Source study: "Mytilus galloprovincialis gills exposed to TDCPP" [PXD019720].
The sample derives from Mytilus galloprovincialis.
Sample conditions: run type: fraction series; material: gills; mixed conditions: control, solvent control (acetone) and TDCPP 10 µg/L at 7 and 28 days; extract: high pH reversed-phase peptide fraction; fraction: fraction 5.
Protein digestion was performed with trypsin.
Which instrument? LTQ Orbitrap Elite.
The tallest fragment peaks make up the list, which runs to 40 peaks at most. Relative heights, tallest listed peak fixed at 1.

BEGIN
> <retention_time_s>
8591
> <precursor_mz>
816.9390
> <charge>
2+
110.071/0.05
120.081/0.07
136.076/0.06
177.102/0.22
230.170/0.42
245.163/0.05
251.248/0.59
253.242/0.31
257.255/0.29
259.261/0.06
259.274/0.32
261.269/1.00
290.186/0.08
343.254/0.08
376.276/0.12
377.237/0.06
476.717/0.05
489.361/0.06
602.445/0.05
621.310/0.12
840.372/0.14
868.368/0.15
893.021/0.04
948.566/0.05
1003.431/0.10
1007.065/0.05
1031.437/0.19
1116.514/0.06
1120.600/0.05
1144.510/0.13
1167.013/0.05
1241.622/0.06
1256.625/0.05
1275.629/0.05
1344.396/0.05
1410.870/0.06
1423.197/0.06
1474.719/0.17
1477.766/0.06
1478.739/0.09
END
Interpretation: [TMT6plex]-FEDSC[Carbamidomethyl]YLIK[TMT6plex] 99%
Chemical formula: C69[13C]8H119N13[15N]2O21S | Theoretical neutral mass: 1631.8635 Da | Matched intensity: 28% | Bonds covered: 6 of 8 | Residues whose order the peaks leave open: E2-D3, S4-C5
Assignments:
* 376.276 = y_1
* 489.361 = y_2
* 602.445 = y_3
* 1256.625 = y_8
* 377.237 = b_1
* 621.310 = b_3
* 868.368 = b_5
* 1031.437 = b_6
* 1144.510 = b_7
* 840.372 = a_5
* 120.081 = F immonium
* 136.076 = Y immonium
* 230.170 = intact tag